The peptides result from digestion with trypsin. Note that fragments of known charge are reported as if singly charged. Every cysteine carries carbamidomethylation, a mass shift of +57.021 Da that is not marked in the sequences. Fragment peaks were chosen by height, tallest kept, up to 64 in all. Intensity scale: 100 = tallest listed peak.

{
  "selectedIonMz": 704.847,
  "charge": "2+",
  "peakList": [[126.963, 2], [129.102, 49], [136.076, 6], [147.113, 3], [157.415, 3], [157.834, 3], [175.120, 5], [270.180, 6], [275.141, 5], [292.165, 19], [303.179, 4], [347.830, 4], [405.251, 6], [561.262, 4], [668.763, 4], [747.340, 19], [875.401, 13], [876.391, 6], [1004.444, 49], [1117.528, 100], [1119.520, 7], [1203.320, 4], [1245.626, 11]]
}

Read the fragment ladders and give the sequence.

Precursor: m/z 704.847; charge: 2+; neutral mass: 1407.679 Da.

The y ladder begins at 19.018 (water plus a proton) and is read from the C-terminus:
y1 175.120: +156.102 = R
y2 303.179: +128.059 = Q
y4 561.262: +258.083 = a gap consistent with E + E
y5 747.340: +186.078 = W
y6 875.401: +128.061 = Q
y7 1004.444: +129.043 = E
y8 1117.528: +113.084 = L/I
y9 1245.626: +128.098 = K
From the last y ion up to MH+: 163.06 = Y

b series read N-terminus first; origin at a proton (1.007):
b2 292.165: +291.158 = a gap that fits K + Y (order open)
b3 405.251: +113.086 = L/I

Reading, N- to C-terminus: YKLEQW<gap 258.083>QR (unresolved stretches are given as masses). Any L could be I.

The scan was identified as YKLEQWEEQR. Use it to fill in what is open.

The gap of 258.083 is EE, calculated 258.085.
The whole peptide comes to 1407.678 Da, against 1407.679 measured.

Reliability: 99%
Annotated peaks: 175.120 -> y1, 303.179 -> y2, 561.262 -> y4, 747.340 -> y5, 875.401 -> y6, 1004.444 -> y7, 1117.528 -> y8, 1245.626 -> y9, 292.165 -> b2, 405.251 -> b3, 275.141 -> b2-NH3, 136.076 -> Imm-Y